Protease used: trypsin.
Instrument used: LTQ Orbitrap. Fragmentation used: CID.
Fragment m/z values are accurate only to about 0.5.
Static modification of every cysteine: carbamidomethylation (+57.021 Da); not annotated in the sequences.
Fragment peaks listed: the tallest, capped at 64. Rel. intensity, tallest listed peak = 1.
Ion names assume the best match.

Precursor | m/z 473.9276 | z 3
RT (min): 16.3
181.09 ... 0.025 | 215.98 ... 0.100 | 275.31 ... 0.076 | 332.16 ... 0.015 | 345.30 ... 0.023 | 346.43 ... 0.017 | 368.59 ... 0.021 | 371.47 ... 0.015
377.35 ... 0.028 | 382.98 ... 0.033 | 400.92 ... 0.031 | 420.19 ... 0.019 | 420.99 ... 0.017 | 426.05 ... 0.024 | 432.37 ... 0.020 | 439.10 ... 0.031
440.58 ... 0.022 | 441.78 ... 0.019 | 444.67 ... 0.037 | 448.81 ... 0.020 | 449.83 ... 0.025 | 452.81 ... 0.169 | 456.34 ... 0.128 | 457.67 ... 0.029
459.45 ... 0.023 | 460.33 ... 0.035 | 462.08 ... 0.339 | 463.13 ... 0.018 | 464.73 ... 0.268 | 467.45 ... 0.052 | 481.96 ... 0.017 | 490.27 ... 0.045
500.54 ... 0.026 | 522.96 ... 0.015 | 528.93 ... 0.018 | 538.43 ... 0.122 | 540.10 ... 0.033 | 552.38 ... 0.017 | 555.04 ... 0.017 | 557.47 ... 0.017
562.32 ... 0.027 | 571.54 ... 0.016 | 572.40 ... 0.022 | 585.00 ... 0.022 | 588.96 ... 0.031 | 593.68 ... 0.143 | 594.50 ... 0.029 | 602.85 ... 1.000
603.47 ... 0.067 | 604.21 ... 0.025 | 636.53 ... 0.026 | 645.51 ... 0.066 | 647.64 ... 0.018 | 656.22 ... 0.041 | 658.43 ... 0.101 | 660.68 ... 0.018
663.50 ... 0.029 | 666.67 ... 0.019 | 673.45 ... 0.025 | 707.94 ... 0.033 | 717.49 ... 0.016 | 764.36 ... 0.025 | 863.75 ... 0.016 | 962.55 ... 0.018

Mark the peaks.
[(275.31, "y2"), (562.32, "y5"), (764.36, "y7"), (538.43, "y10²⁺"), (602.85, "y11²⁺"), (215.98, "b2"), (656.22, "b6"), (593.68, "y11-H2O²⁺")]

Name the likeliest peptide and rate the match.
SQEIVVTTTADKK
P(correct): 0.99
Other contenders: n/a

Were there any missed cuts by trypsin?
1, on the C-terminal side of K12.

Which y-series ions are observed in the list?
y2, y5, y7, y10 and y11.